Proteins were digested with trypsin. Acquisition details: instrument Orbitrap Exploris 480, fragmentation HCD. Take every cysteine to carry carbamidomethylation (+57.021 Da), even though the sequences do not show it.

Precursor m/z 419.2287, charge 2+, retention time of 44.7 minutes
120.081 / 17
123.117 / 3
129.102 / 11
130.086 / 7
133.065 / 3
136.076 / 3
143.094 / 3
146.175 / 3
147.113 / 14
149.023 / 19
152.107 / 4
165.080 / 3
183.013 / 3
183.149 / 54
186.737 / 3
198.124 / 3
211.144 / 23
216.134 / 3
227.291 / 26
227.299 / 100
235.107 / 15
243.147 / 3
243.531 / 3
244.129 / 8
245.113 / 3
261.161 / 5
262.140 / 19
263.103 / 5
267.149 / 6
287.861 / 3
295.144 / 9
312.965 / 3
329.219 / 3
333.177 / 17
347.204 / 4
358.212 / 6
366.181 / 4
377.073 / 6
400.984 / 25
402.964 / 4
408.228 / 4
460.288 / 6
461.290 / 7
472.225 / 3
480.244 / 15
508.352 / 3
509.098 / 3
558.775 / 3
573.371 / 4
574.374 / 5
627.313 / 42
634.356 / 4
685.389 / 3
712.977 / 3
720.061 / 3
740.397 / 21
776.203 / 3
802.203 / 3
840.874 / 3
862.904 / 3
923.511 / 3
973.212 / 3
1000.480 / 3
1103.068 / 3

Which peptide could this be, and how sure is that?
PLFFADK (99%)

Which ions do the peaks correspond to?
imm F = 120.081, y1-H2O+ = 129.102, y1-NH3+ = 130.086, y1+ = 147.113, a2+ = 183.149, b2+ = 211.144, y2-H2O+ = 244.129, y2-NH3+ = 245.113, LF internal = 261.161, y2+ = 262.140, FF-CO internal = 267.149, FF internal = 295.144, y3+ = 333.177, b3+ = 358.212, FFA internal = 366.181, LFF internal = 408.228, y4+ = 480.244, y5+ = 627.313, y6+ = 740.397